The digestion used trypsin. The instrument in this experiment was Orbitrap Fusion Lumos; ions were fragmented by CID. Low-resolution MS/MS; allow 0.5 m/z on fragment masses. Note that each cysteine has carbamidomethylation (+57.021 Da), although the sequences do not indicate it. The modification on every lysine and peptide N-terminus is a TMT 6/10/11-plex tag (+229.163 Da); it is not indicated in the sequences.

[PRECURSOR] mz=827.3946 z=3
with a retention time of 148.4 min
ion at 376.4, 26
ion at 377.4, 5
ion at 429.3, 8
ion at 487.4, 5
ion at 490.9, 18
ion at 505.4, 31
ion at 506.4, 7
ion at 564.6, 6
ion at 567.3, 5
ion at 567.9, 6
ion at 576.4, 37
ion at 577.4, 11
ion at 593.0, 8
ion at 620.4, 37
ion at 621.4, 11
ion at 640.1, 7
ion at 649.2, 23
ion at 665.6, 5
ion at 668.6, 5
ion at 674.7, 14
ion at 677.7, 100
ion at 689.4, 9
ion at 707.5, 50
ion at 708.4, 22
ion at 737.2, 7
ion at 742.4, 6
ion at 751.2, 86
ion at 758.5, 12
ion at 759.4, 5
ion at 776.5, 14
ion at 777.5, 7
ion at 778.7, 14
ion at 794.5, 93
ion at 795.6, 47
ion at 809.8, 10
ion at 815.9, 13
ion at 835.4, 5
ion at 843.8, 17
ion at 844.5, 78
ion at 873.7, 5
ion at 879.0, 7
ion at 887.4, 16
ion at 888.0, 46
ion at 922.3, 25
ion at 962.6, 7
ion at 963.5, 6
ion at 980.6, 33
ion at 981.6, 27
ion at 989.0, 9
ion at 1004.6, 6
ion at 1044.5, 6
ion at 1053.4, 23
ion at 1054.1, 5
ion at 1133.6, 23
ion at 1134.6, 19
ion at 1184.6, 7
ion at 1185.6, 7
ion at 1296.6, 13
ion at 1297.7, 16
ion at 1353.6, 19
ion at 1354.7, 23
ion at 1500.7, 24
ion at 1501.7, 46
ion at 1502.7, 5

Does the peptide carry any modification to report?
No modification to report.

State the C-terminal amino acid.
Lysine, symbol K.

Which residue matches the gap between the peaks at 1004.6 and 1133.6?
Here the gap is 129.0, a match for glutamate (E) with its residue mass of 129.0.

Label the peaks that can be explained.
376.4 y1 +K, 505.4 y2 +E, 620.4 y3 +D, 707.5 y4 +S, 794.5 y5 +S, 980.6 y6 +W, 490.9 y6^2+, 564.6 y7^2+ +F, 1184.6 y8 +G, 593.0 y8^2+, 674.7 y9^2+ +Y, 429.3 b2 +AQ, 576.4 b3 +F, 1004.6 b7, 1133.6 b8 +E, 567.3 b8^2+, 1296.6 b9 +Y, 649.2 b9^2+, 1353.6 b10 +G, 677.7 b10^2+, 1500.7 b11 +F, 751.2 b11^2+, 843.8 b12^2+ +W, 887.4 b13^2+ +S, 1053.4 b16^2+ +SDE, 487.4 y2-H2O, 689.4 y4-H2O, 776.5 y5-H2O, 962.6 y6-H2O, 668.6 b10-H2O^2+, 377.4 y1 iso1, 506.4 y2 iso1, 577.4 b3 iso1, 621.4 y3 iso1, 708.4 y4 iso1, 795.6 y5 iso1, 1134.6 b8 iso1, 1185.6 y8 iso1

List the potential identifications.
AQFPSDEEYGFWSSDEK
Chance of being right: 0.99

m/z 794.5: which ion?
The annotation at m/z 794.5 is y5, which stands for the last 5 residues (SSDEK), charge 1+.

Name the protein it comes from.
Importin-13 (IPO13, O94829), residues 401 to 417.